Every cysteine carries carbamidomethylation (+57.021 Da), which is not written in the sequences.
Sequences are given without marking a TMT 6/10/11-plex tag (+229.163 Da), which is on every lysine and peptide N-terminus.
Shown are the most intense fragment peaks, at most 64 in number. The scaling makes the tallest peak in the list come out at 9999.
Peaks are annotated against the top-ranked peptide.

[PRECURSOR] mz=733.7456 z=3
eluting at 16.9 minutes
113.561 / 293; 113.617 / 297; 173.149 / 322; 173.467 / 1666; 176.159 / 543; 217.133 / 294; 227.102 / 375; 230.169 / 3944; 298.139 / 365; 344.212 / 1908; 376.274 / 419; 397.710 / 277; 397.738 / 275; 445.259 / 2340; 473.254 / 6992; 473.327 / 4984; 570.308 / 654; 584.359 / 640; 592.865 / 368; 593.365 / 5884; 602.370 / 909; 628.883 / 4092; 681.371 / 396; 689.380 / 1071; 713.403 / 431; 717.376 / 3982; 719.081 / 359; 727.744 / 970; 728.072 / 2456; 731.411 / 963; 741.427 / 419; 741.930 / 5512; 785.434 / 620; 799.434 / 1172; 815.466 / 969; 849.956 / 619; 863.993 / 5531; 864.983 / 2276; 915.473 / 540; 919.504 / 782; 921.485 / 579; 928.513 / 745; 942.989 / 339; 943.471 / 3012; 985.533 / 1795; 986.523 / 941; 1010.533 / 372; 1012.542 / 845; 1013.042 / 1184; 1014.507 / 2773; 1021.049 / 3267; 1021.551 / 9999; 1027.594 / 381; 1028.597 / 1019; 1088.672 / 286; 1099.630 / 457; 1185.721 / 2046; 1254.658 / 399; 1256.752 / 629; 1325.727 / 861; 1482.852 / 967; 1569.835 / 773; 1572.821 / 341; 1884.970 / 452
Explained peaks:
227.102 int. EP
230.169 whole tag
298.139 int. PEA
344.212 b1+
376.274 y1+
445.259 a2+
473.254 b2+
473.327 y2+
570.308 b3+
584.359 y3-H2O+
593.365 y6++
602.370 y3+
628.883 y7++
689.380 a4+
713.403 y4-H2O+
717.376 b4+
727.744 precursor-H2O+++
728.072 precursor-NH3+++
731.411 y4+
741.930 y9++
799.434 b10++
815.466 y10++
863.993 y11++
915.473 a6+
919.504 y12-H2O++
928.513 y12++
943.471 b6+
1014.507 b7+
1088.672 y5+
1185.721 y6+
1256.752 y7+
1482.852 y9+
Peptide candidates:
- NEPFPEAPKEEPK, probability 0.99
Backbone bonds with an ion: 11 of 12
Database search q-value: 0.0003
Source protein: Reticulon-like protein (CTHT_0038600, G0S8M4)
Residues: 325-337
Neutral mass: 2198.215 Da
Residues whose order the peaks leave open: P5-E6

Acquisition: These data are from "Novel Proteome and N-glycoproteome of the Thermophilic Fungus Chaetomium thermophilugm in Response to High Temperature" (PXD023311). Sample origin: Thermochaetoides thermophila. Experimental condition: strain: CGMCC 3.17990; material: mycelium; medium: CCM medium; time: 3 days growth; temperature: 30, 50 and 55 °C mixed in one TMT set; fraction: 7. Peptides were generated by digestion with trypsin. Spectra from Q Exactive Plus, fragmentation method HCD.